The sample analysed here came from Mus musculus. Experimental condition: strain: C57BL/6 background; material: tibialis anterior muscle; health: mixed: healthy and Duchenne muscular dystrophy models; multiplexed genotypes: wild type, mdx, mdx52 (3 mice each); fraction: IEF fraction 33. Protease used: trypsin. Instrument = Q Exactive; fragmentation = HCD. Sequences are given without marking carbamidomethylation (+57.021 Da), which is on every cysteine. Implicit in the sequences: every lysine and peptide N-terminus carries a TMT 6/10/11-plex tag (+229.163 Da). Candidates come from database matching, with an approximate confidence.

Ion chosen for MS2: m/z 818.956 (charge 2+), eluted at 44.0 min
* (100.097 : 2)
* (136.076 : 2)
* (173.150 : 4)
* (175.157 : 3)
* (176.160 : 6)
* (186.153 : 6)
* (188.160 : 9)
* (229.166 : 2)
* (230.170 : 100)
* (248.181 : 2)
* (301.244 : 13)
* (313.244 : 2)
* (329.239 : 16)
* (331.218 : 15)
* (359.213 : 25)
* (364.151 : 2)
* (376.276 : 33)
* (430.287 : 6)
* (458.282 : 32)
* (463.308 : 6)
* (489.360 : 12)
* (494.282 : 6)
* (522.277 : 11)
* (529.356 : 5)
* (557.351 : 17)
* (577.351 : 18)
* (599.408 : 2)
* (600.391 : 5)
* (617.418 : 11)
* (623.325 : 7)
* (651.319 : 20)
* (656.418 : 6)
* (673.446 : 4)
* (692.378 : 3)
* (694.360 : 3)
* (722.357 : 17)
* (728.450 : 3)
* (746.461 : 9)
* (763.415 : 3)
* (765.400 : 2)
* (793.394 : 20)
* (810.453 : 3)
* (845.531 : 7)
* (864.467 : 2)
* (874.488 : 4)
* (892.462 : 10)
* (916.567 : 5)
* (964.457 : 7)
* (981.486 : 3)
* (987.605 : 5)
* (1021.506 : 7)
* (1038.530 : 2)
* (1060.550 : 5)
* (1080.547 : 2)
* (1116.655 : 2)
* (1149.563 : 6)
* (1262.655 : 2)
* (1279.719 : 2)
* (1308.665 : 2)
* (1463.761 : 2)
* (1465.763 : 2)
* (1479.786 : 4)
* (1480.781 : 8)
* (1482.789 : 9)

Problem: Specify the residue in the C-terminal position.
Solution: Lysine, K.

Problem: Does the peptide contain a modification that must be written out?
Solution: Yes. Modification entry: dioxidation on W5.

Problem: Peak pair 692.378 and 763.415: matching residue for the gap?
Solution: With a residue mass of 71.037, alanine (A) matches the gap of 71.037.

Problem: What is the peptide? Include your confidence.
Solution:
1) VEVVW[+31.9898]ADNSK (prob. 90%)

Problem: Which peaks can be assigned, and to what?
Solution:
  230.170 cleaved tag
  301.244 a1
  329.239 b1
  376.276 y1
  430.287 a2
  458.282 b2
  463.308 y2
  529.356 a3
  557.351 b3
  577.351 y3
  656.418 b4
  692.378 y4
  763.415 y5
  874.488 b5
  964.457 y6-NH3
  981.486 y6
  1060.550 b7
  1080.547 y7
  1308.665 y9

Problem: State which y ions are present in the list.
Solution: y1, y2, y3, y4, y5, y6, y7 and y9.

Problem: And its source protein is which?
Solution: (E3-independent) E2 ubiquitin-conjugating enzyme UBE2O (Ube2o, Q6ZPJ3), residues 685 to 694.

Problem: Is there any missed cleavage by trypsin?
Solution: Zero missed sites.

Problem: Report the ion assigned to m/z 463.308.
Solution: The peak at m/z 463.308 belongs to y2, i.e. the last 2 residues (SK), charge 1+.